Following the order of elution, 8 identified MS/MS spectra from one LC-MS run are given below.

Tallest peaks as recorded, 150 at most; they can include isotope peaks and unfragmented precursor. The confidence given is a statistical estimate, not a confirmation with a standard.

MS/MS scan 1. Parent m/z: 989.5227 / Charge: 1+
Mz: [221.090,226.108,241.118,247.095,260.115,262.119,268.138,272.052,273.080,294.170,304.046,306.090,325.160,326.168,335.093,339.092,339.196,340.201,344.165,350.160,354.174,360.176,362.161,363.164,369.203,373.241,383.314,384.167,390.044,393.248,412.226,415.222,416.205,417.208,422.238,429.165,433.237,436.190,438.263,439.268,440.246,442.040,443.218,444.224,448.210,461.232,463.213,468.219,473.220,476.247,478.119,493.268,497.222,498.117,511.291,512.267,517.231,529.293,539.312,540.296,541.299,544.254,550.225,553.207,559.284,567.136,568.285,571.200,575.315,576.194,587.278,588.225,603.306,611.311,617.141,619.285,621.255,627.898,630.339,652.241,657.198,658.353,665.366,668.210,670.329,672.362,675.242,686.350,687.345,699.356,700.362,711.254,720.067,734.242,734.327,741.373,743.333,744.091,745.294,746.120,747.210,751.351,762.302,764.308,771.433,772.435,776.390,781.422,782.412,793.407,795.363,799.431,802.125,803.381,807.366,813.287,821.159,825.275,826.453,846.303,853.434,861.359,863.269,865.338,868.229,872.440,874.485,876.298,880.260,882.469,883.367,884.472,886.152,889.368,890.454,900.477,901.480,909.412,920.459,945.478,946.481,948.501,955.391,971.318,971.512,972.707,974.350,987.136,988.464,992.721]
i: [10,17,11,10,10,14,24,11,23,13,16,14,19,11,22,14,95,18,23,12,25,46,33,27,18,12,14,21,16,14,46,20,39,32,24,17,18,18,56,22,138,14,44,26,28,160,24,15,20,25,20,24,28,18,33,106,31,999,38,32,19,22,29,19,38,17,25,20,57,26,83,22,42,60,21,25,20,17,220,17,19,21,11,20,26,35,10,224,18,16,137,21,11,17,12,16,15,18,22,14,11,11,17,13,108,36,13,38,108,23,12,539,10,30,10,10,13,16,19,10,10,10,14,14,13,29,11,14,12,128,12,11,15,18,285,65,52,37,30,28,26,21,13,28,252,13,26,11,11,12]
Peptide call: VPYTPQITA
Probability: 99%
Mods: none
Formula: C46H72N10O14
Calculated monoisotopic mass: 988.5229 Da
Precursor error: -7.6 ppm
Share of listed intensity explained: 62%
Order not shown by the fragments: P5-Q6
Fragment assignments:
529.293 → y5
630.339 → y6
793.407 → y7
890.454 → y8
461.232 → b4
686.350 → b6
799.431 → b7
900.477 → b8
415.222 → y4-NH3
511.291 → y5-H2O
512.267 → y5-NH3
776.390 → y7-NH3
872.440 → y8-H2O
443.218 → b4-H2O
781.422 → b7-H2O
782.412 → b7-NH3
882.469 → b8-H2O
433.237 → a4
658.353 → a6
771.433 → a7
971.512 → p-H2O
339.196 → int(PQI)
440.246 → int(TPQI)
587.278 → int(PYTPQ)
700.362 → int(PYTPQI)
340.201 → int(PQI) isotope
444.224 → b4-H2O isotope
687.345 → b6 isotope
772.435 → a7 isotope
901.480 → b8 isotope

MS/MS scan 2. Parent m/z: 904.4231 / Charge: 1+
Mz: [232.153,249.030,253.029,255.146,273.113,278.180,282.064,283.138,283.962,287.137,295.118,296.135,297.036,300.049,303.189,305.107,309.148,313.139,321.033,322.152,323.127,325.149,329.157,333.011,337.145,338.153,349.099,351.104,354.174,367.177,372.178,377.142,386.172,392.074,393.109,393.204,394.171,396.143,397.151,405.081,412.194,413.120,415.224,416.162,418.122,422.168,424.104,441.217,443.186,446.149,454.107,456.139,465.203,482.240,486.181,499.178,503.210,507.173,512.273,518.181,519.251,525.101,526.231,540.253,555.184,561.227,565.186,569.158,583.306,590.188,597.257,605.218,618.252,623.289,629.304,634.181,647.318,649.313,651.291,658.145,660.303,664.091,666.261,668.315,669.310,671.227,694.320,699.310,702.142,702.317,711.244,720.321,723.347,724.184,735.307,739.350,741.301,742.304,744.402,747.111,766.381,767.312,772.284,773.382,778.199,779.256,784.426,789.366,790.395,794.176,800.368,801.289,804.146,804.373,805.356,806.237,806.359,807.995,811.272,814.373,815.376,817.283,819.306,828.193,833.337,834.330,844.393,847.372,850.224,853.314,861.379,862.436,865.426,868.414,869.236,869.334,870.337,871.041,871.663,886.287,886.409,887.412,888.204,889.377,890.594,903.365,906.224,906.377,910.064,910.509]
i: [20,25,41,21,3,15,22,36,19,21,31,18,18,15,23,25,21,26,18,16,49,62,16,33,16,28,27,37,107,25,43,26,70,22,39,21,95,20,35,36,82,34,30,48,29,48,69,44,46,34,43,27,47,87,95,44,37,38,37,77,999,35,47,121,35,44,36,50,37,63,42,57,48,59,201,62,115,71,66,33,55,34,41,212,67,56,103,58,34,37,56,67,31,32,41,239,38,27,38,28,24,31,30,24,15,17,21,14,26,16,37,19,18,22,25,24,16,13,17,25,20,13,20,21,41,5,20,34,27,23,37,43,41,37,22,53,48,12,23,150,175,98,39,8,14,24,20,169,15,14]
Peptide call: WAQPGGAAF
Probability: 99%
Mods: none
Formula: C43H57N11O11
Calculated monoisotopic mass: 903.4239 Da
Precursor error: -8.9 ppm
Share of listed intensity explained: 32%
Order not shown by the fragments: W1-A2, P4-G5
Fragment assignments:
519.251 → y6
647.318 → y7
386.172 → b3
540.253 → b5
597.257 → b6
668.315 → b7
739.350 → b8
465.203 → b4-H2O
651.291 → b7-NH3
886.409 → p-H2O
283.138 → int(QPG)
354.174 → int(AQPG)
669.310 → b7 isotope
887.412 → p-H2O isotope

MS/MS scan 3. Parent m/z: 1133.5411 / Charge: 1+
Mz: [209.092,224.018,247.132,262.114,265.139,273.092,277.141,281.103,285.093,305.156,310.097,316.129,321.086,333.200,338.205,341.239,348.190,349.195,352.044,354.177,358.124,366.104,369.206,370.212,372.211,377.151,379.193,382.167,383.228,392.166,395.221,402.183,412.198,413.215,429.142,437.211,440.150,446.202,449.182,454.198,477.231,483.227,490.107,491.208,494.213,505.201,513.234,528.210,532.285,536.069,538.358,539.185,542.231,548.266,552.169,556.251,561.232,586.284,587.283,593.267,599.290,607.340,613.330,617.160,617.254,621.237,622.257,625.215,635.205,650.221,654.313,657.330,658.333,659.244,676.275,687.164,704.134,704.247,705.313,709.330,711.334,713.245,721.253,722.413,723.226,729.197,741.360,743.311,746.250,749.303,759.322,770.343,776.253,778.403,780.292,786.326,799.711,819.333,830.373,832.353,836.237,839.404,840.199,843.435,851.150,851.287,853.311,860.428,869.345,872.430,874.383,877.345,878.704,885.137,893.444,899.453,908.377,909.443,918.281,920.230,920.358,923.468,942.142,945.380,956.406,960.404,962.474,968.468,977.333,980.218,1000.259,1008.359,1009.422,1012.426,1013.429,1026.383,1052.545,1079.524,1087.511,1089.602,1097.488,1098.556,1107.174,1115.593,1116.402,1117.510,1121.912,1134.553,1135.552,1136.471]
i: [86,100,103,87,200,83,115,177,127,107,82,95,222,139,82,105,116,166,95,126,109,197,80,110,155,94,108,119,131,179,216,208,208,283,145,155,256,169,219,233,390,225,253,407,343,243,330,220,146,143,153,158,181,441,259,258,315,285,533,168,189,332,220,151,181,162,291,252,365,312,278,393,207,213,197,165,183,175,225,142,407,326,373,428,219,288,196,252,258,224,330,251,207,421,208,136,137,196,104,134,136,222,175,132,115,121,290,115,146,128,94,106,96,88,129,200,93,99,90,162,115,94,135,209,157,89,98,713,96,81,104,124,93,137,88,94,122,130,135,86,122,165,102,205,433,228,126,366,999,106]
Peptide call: AYLEAYKEF
Probability: 90%
Mods: none
Formula: C55H76N10O16
Calculated monoisotopic mass: 1132.5441 Da
Precursor error: -9.0 ppm
Share of listed intensity explained: 11%
Order not shown by the fragments: A1-Y2
Fragment assignments:
586.284 → y4
657.330 → y5
899.453 → y7
348.190 → b3
477.231 → b4
548.266 → b5
711.334 → b6
839.404 → b7
968.468 → b8
658.333 → y5 isotope

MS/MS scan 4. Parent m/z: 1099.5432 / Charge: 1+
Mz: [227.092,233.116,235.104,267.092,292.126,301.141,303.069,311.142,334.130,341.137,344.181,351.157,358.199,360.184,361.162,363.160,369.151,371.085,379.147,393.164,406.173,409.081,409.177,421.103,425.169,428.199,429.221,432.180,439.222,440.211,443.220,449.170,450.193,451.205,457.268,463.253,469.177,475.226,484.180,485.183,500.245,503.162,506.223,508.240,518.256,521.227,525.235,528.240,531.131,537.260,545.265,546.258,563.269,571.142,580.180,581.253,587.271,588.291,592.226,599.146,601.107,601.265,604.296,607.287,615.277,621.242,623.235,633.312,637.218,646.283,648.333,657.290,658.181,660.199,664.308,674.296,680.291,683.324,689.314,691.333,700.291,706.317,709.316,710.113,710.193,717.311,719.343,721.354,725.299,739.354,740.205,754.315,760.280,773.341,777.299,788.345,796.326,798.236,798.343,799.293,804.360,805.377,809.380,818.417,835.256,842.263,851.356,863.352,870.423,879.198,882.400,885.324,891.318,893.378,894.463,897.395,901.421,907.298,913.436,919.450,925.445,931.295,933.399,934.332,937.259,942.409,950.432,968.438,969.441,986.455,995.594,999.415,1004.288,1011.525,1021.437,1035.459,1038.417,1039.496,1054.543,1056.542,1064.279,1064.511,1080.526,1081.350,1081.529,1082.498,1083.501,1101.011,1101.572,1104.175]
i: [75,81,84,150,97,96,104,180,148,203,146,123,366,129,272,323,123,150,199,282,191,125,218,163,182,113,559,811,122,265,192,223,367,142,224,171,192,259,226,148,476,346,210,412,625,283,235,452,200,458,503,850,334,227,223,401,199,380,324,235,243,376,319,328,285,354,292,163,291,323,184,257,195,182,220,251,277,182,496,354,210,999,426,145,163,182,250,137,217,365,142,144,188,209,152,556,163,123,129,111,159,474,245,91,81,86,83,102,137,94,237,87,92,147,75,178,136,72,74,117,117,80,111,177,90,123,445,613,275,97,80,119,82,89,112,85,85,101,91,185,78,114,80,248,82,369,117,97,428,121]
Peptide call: AYQSIQNYL
Probability: 99%
Mods: none
Formula: C50H74N12O16
Calculated monoisotopic mass: 1098.5346 Da
Precursor error: +1.2 ppm
Share of listed intensity explained: 23%
Order not shown by the fragments: A1-Y2
Fragment assignments:
537.260 → y4
235.104 → b2
363.160 → b3
450.193 → b4
563.269 → b5
691.333 → b6
805.377 → b7
968.438 → b8
633.312 → y5-NH3
432.180 → b4-H2O
545.265 → b5-H2O
546.258 → b5-NH3
674.296 → b6-NH3
788.345 → b7-NH3
950.432 → b8-H2O
1081.529 → p-H2O
1082.498 → p-NH3
406.173 → int(QNY)
443.220 → int(SIQN)
969.441 → b8 isotope
1083.501 → p-NH3 isotope

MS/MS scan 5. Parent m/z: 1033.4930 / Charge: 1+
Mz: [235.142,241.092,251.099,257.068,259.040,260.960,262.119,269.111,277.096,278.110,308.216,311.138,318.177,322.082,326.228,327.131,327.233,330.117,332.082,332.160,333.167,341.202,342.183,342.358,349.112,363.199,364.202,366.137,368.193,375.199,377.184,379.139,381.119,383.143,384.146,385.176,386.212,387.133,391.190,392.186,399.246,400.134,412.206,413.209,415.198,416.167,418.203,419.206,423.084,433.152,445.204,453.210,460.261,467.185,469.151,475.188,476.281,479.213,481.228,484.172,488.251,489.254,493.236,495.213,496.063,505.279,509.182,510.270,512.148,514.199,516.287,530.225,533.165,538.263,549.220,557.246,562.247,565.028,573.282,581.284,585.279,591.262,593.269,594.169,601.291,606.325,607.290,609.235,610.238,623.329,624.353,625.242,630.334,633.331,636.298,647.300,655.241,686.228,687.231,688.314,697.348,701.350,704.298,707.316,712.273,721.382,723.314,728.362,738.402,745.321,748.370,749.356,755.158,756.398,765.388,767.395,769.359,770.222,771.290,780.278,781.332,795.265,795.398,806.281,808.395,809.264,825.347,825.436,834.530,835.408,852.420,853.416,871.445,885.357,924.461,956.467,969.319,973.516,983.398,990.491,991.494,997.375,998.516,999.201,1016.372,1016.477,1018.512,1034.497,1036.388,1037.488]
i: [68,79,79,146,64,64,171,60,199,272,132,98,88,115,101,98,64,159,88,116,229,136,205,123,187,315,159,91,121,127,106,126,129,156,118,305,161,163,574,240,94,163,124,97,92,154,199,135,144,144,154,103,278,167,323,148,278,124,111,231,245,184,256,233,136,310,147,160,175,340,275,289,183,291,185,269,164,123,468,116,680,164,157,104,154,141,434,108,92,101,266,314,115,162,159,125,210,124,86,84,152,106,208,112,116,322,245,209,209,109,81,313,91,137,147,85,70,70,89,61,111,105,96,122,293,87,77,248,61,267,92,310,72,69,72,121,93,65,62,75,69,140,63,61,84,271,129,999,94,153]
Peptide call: YGGLIFNSY
Probability: 90%
Mods: none
Formula: C50H68N10O14
Calculated monoisotopic mass: 1032.4916 Da
Precursor error: -5.7 ppm
Share of listed intensity explained: 15%
Order not shown by the fragments: Y1-G3
Fragment assignments:
269.111 → y2
383.143 → y3
530.225 → y4
756.398 → y6
278.110 → b3
391.190 → b4
765.388 → b7
852.420 → b8
251.099 → y2-H2O
738.402 → y6-H2O
795.398 → y7-H2O
853.416 → y8-NH3
633.331 → b6-H2O
748.370 → b7-NH3
835.408 → b8-NH3
363.199 → a4
1016.477 → p-NH3
364.202 → a4 isotope

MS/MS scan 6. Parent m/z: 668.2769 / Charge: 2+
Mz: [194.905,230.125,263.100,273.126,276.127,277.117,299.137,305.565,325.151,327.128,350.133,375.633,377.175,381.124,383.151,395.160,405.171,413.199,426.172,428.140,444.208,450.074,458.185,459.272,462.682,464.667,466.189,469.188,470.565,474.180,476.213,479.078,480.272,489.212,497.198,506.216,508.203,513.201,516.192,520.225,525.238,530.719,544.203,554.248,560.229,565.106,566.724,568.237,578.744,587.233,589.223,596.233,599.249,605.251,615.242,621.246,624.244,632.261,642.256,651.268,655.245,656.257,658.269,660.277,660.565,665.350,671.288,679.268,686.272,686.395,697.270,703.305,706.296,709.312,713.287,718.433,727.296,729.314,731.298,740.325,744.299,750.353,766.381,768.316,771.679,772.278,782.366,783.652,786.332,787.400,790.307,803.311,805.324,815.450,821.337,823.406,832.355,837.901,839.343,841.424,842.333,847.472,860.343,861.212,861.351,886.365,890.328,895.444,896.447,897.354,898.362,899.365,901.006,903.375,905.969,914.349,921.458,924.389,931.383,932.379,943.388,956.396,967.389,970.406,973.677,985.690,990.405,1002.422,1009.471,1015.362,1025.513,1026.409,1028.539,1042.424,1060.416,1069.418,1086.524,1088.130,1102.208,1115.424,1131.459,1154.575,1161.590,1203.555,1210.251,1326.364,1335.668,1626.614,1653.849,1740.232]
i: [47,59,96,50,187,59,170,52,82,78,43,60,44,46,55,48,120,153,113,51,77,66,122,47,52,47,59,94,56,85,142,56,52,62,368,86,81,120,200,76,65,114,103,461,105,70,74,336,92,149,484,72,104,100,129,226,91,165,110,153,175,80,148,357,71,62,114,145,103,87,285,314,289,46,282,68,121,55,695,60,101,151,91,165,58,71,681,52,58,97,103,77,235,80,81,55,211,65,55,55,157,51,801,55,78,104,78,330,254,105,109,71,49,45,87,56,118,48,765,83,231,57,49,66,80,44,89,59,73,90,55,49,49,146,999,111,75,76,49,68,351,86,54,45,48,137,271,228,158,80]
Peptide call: YYFDAAEAEAW
Probability: 99%
Mods: none
Formula: C64H78N12O20
Calculated monoisotopic mass: 1334.5455 Da
Precursor error: -4.7 ppm
Share of listed intensity explained: 38%
Order not shown by the fragments: F3-D4
Fragment assignments:
276.127 → y2
405.171 → y3
476.213 → y4
605.251 → y5
327.128 → b2
589.223 → b4
660.277 → b5
731.298 → b6
860.343 → b7
931.383 → b8
1060.416 → b9
1131.459 → b10
458.185 → y4-H2O
587.233 → y5-H2O
658.269 → y6-H2O
729.314 → y7-H2O
642.256 → b5-H2O
713.287 → b6-H2O
842.333 → b7-H2O
1042.424 → b9-H2O
299.137 → a2
632.261 → a5
703.305 → a6
832.355 → a7
903.375 → a8
497.198 → int(YFDA)
861.351 → b7 isotope
932.379 → b8 isotope

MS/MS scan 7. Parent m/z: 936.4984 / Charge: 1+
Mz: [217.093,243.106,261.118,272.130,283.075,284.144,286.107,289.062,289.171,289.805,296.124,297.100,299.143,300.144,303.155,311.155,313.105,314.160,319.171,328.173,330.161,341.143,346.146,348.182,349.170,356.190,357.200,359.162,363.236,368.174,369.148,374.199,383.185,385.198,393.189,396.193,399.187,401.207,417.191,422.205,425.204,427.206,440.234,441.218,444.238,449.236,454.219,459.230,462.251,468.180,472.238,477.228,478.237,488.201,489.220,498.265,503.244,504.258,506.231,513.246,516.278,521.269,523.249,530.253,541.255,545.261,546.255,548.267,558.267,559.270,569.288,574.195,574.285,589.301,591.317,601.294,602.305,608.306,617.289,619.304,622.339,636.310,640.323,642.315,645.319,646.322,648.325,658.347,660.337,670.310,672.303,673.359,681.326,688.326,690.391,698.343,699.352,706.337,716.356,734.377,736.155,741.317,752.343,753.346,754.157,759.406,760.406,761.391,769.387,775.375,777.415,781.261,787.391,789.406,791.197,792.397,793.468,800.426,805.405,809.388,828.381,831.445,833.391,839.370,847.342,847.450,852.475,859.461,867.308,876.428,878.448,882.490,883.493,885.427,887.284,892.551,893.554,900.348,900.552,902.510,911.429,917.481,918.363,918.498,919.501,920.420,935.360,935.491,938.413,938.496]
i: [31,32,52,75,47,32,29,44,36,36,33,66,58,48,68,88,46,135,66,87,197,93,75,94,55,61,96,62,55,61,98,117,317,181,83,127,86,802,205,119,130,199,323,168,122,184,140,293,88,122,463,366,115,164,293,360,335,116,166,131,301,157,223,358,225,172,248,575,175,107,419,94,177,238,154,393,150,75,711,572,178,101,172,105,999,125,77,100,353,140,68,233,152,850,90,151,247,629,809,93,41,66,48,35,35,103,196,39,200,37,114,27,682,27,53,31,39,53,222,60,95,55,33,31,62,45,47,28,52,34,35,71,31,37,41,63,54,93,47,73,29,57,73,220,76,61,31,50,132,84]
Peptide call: FSLEAASVL
Probability: 99%
Mods: none
Formula: C43H69N9O14
Calculated monoisotopic mass: 935.4964 Da
Precursor error: -5.6 ppm
Share of listed intensity explained: 27%
Order not shown by the fragments: F1-L3
Fragment assignments:
348.182 → b3
477.228 → b4
548.267 → b5
619.304 → b6
706.337 → b7
805.405 → b8
459.230 → b4-H2O
530.253 → b5-H2O
601.294 → b6-H2O
688.326 → b7-H2O
787.391 → b8-H2O
449.236 → a4
591.317 → a6
777.415 → a8
918.498 → p-H2O
330.161 → int(SLE)
478.237 → b4 isotope
602.305 → b6-H2O isotope
919.501 → p-H2O isotope

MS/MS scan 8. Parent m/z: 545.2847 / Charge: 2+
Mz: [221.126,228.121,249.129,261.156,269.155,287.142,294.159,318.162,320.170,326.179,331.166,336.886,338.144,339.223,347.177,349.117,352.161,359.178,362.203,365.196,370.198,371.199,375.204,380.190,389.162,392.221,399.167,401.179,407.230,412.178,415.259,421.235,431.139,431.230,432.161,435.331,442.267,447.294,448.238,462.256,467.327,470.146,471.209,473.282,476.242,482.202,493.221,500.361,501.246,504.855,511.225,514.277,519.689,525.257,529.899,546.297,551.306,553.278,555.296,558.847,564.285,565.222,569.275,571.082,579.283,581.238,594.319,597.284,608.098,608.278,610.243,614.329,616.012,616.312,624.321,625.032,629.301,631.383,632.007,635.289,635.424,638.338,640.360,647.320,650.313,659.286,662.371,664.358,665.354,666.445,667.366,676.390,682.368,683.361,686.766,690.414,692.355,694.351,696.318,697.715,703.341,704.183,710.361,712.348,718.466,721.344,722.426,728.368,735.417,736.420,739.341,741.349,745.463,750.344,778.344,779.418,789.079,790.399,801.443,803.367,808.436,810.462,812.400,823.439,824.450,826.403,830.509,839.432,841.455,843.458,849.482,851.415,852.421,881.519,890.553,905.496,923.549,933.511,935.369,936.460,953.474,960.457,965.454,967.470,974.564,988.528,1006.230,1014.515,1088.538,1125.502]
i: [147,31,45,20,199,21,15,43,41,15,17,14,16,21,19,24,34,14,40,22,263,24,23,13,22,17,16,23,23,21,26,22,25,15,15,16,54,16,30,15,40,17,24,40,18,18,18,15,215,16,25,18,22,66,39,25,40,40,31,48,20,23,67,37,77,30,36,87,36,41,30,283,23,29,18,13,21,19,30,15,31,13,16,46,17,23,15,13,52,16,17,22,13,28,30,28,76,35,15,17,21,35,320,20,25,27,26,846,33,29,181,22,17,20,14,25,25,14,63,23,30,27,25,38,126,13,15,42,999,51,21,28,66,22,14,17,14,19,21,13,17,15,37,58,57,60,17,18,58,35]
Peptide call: TFINLMTHI
Probability: 99%
Mods: none
Formula: C50H80N12O13S
Calculated monoisotopic mass: 1088.5689 Da
Precursor error: -12.8 ppm
Share of listed intensity explained: 50%
Order not shown by the fragments: H8-I9
Fragment assignments:
269.155 → y2
370.198 → y3
501.246 → y4
614.329 → y5
728.368 → y6
841.455 → y7
421.235 → y7²⁺
988.528 → y8
249.129 → b2
362.203 → b3
476.242 → b4
710.361 → y6-H2O
823.439 → y7-H2O
824.450 → y7-NH3
703.341 → b6-NH3
221.126 → a2
261.156 → int(FI)
359.178 → int(NLM)
375.204 → int(FIN)
371.199 → y3 isotope

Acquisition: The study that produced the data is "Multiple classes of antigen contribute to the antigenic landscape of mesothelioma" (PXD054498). This sample is of Homo sapiens origin. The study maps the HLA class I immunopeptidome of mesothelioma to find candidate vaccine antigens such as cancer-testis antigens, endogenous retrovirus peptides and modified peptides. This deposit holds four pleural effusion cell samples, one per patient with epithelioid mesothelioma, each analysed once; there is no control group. The sample: material: pleural effusion cells; clinical group: epithelioid malignant pleural mesothelioma; extract: HLA class I peptides (W6/32 immunoprecipitation). The analysis was done without digesting the sample with a protease. Acquisition instrument: Bruker Daltonics timsTOF series.